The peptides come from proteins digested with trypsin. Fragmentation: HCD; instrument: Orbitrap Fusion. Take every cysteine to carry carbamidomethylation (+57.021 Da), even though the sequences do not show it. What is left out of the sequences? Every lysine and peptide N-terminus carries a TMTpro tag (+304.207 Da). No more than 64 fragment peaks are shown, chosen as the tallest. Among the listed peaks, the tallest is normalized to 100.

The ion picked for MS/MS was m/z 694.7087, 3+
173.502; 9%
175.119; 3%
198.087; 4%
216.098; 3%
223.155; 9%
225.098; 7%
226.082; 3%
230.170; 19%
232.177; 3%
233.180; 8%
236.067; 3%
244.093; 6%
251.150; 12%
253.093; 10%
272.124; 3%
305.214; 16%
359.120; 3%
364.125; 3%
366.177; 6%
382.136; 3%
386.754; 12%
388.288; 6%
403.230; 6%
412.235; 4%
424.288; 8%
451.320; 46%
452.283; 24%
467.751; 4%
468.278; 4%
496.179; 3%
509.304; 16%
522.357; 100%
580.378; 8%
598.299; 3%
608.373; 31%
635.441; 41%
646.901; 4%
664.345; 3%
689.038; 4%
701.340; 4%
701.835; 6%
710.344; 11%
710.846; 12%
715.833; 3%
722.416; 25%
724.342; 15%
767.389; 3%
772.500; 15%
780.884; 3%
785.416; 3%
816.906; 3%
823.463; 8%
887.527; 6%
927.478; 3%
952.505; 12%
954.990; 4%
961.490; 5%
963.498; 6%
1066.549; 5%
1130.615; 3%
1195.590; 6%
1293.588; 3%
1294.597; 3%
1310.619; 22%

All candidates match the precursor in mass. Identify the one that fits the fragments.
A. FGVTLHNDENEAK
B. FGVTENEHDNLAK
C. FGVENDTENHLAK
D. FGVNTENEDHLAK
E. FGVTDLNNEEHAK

The peptide is FGVNTENEDHLAK (D). Ion matches (b and y): 6 for A, 10 for B, 11 for C, 18 for D and 6 for E.

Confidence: 0.99
Explained peaks:
- y1, 451.320
- y2, 522.357
- y3, 635.441
- y4, 772.500
- y4++, 386.754
- y5, 887.527
- y7, 1130.615
- b1, 452.283
- b2, 509.304
- b3, 608.373
- b4, 722.416
- b5, 823.463
- b6, 952.505
- b7, 1066.549
- b8, 1195.590
- b9, 1310.619
- b10++, 724.342
- b11++, 780.884
- b9-NH3, 1293.588
- b10-NH3++, 715.833
- a1, 424.288
- a3, 580.378
- prec-NH3+++, 689.038
- internal NT-H2O, 198.087
- internal NT, 216.098
- internal HL-CO, 223.155
- internal DH-CO, 225.098
- internal EN-H2O, 226.082
- internal EN, 244.093
- internal HL, 251.150
- internal DH, 253.093
- internal NED, 359.120
- internal EDH-H2O, 364.125
- internal DHL, 366.177
- internal EDH, 382.136
- internal NEDH, 496.179
- whole tag, 305.214
- b9-NH3 isotope, 1294.597